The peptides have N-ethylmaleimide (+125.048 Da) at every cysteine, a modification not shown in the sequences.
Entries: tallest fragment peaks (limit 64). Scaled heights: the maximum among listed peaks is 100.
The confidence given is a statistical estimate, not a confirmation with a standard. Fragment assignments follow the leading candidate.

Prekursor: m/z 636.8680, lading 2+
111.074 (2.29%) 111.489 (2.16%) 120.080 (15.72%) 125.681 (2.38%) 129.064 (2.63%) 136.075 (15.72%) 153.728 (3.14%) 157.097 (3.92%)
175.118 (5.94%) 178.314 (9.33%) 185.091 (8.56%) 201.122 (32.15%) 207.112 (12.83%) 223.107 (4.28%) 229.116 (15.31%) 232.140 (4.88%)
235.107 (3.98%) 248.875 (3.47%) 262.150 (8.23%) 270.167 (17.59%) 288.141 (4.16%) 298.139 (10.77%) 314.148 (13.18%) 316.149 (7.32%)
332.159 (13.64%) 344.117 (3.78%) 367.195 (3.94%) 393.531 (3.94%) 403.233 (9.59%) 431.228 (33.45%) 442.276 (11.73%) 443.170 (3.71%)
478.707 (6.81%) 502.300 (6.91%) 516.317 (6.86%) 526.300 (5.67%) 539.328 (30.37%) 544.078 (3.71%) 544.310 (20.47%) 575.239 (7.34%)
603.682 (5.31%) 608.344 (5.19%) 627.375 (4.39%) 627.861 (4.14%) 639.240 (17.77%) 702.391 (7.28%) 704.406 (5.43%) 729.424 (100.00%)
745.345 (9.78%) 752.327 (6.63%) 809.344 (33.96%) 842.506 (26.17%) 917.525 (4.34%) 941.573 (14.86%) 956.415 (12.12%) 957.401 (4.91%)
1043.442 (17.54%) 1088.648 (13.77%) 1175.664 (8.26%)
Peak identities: 120.080 -> F immonium | 157.097 -> a2 | 175.118 -> y1 | 185.091 -> b2 | 207.112 -> internal SF-CO | 235.107 -> internal SF | 314.148 -> b3-H2O | 332.159 -> b3 | 403.233 -> a4 | 431.228 -> b4 | 442.276 -> y4-H2O | 516.317 -> a5 | 526.300 -> b5-H2O | 544.310 -> b5 | 627.861 -> prec-H2O^2 | 729.424 -> y7 | 842.506 -> y8 | 941.573 -> y9 | 1088.648 -> y10 | 1175.664 -> y11
Candidate sequences:
1) PSFVIPTAIATR [99%]
Monoisotopic mass: 1271.7238 Da | Backbone bonds with an ion: 6 of 11 | Precursor neutral mass: 1271.721 Da | Peptide ends: one end was not made by the enzyme

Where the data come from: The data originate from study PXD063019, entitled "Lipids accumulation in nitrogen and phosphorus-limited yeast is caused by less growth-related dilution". Organisms in this study: Yarrowia lipolytica and Rhodotorula toruloides. Recorded for this sample: strain: IFO0880; material: cells; method: label-free data-dependent acquisition, Orbitrap Fusion Lumos. The peptides come from proteins digested with trypsin. Method used for fragmentation: HCD.